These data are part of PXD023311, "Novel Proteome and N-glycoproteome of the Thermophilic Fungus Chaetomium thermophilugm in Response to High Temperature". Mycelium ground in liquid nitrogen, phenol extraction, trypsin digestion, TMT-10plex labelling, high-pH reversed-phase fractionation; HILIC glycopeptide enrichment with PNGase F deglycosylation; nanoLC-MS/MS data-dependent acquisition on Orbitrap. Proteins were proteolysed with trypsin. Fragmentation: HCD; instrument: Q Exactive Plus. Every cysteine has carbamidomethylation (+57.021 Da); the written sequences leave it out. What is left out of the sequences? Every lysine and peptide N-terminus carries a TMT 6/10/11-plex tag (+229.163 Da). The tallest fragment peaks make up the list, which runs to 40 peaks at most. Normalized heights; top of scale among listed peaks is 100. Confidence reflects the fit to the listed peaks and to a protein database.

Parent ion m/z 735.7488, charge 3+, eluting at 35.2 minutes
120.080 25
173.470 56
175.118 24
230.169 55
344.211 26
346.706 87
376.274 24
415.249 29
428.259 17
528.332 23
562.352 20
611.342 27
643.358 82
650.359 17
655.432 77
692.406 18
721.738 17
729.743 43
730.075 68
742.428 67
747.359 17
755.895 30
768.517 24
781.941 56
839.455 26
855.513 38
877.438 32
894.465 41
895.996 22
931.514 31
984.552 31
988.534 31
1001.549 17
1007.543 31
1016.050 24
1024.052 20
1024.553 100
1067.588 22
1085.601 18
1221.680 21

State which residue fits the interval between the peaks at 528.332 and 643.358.
They sit 115.026 apart, and that matches aspartate (D) (residue mass 115.027).

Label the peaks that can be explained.
- y1, 175.118
- y3, 692.406
- y3²⁺, 346.706
- y5, 894.465
- y6, 1007.543
- y8, 1221.680
- y8²⁺, 611.342
- y11²⁺, 781.941
- y12²⁺, 839.455
- y13²⁺, 895.996
- y14²⁺, 931.514
- b1, 344.211
- b2, 415.249
- b3, 528.332
- b4, 643.358
- b5, 742.428
- b6, 855.513
- b7, 984.552
- b8, 1085.601
- y5-NH3, 877.438
- b8-H2O, 1067.588
- precursor-H2O³⁺, 729.743
- precursor-NH3³⁺, 730.075
- tag ion, 230.169

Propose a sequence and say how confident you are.
NAIDVLETLLSDCKR
Certainty: 99%

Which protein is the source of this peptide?
Uncharacterized protein (CTHT_0052080, G0SDK2, Chaetomium thermophilum), residues 155 to 169.

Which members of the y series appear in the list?
y1, y3, y5, y6, y8, y11, y12, y13 and y14.